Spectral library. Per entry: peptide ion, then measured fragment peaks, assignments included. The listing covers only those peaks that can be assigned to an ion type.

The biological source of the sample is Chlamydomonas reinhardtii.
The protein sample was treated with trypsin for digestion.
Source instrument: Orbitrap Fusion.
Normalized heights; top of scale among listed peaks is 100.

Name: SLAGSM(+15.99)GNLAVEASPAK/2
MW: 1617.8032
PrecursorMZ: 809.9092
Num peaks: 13
173.128 100 a2
201.123 67 b2
315.202 87 y3
402.234 43 y4
473.271 59 y5
545.238 43 b6-H2O
602.313 90 y6
701.384 48 y7
709.850 66 y15++
772.419 80 y8
885.502 69 y9
1056.568 96 y11
1347.654 35 y14
Posterior probability: 0.99